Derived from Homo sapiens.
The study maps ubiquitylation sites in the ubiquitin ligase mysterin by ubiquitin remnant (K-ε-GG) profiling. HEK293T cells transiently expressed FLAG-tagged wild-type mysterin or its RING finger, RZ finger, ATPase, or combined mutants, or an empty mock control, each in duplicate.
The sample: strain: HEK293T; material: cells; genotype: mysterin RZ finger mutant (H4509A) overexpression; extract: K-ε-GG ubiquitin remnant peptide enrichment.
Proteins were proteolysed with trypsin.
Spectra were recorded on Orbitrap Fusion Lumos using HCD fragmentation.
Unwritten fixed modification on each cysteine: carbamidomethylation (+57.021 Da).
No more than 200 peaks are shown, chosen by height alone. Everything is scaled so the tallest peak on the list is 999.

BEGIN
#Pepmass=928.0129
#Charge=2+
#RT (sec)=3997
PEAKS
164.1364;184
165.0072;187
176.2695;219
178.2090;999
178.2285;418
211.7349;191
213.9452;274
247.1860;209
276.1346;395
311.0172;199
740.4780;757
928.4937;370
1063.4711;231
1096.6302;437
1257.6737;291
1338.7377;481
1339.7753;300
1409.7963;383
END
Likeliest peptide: AVFQANQENLPILK[GG]R
Confidence in the match: 90%
Also possible: -
Elemental formula: C82H135N25O24; Share of listed intensity explained: 32%; Protein: Sodium/potassium-transporting ATPase subunit alpha-1 (ATP1A1, P05023); Protein positions: 431-445; Stretches of unproven order: A1-Q4, N6-Q7, E8-L10, P11-R15
Matched peaks:
ion	m/z
y5	740.4780
y8	1096.6302
y10	1338.7377
y11	1409.7963